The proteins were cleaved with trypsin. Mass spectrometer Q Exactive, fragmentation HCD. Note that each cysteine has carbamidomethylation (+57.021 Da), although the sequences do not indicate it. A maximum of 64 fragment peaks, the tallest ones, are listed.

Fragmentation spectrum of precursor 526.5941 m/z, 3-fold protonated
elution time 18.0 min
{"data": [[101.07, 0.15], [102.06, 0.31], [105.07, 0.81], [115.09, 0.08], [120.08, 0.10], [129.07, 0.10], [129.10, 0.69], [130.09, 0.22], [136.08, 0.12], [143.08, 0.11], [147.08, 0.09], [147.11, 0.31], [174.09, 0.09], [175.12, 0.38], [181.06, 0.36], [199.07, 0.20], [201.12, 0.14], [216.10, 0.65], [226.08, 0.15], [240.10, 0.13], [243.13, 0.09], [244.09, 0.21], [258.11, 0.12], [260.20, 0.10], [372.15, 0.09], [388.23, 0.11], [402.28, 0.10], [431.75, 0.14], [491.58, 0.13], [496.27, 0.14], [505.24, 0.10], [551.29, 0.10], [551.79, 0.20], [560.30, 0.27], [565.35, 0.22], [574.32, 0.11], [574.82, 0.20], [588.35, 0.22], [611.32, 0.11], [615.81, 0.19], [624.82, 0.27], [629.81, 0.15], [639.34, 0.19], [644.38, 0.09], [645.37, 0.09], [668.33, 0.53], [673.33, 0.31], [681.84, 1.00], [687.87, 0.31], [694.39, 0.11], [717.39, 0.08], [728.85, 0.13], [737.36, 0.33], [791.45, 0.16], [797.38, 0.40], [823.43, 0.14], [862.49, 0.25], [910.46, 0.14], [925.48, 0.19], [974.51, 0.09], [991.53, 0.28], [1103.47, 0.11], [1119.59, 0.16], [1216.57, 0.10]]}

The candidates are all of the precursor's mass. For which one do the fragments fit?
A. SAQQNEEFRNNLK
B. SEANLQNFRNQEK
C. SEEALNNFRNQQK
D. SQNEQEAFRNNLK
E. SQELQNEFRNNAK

Result: D, SQNEQEAFRNNLK.

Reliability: 99%
Assignments: 681.84 = y11++, 129.10 = y1-H2O, 216.10 = b2, 737.36 = y12-NH3++, 102.06 = imm(E), 673.33 = y11-NH3++, 147.11 = y1, 991.53 = y8, 624.82 = y10++, 560.30 = y9++, 862.49 = y7, 130.09 = y1-NH3, 244.09 = internal NE, 199.07 = b2-NH3, 551.79 = y9-NH3++, 615.81 = y10-H2O++, 1119.59 = y9, 791.45 = y6, 101.07 = imm(Q), 226.08 = internal NE-H2O, 496.27 = y8++, 431.75 = y7++, 240.10 = internal EQ-H2O, 258.11 = internal EQ, 551.29 = y9-H2O++, 260.20 = y2, 120.08 = imm(F), 372.15 = internal QNE, 644.38 = y5, 974.51 = y8-NH3